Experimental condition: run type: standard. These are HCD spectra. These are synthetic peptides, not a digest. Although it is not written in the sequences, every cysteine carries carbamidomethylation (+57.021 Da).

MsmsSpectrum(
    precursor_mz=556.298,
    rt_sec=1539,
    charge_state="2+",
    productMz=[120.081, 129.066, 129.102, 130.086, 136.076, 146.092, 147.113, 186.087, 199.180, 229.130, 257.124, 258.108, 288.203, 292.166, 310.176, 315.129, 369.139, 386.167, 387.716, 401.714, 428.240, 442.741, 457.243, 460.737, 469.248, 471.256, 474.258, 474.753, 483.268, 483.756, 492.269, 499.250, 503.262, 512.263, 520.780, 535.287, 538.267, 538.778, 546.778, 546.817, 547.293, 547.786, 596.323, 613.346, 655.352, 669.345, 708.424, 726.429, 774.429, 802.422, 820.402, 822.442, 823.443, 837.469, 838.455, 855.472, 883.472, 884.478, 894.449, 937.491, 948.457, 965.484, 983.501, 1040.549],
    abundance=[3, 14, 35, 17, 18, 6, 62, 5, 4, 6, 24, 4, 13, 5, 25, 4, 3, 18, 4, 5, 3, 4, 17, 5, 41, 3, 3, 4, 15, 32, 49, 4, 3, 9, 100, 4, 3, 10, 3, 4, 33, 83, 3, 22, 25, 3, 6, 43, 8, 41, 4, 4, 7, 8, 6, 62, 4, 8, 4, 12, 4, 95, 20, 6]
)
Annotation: y1 +K = 147.113, y2 +Y = 310.176, y3 +F = 457.243, y4 +R = 613.346, y5 +L = 726.429, y6 +E = 855.472, y6^2+ = 428.240, y7^2+ +Q = 492.269, y8 +G = 1040.549, y8^2+ = 520.780, b2 +AG = 129.066, b3 +Q = 257.124, b4 +E = 386.167, b5 +L = 499.250, b6 +R = 655.352, b7 +F = 802.422, b7^2+ = 401.714, b8 +Y = 965.484, y1-H2O = 129.102, y1-NH3 = 130.086, y2-H2O = 292.166, y4-NH3 = 596.323, y6-H2O = 837.469, y7-H2O^2+ = 483.268, y7-NH3^2+ = 483.756, y8-NH3^2+ = 512.263, b4-NH3 = 369.139, b8-NH3 = 948.457, a3 = 229.130, a5 = 471.256, a7 = 774.429, a8 = 937.491, parent-H2O^2+ = 547.293, parent-NH3^2+ = 547.786, internal GQ = 186.087, internal QE = 258.108, internal GQE = 315.129, Imm-F = 120.081, Imm-Y = 136.076
Peptide matches:
1. AGQELRFYK, probability 99%
Calculated mass: 1110.5822 Da; Intensity explained: 84%; Bonds covered: 8 of 8; Order taken from the database: none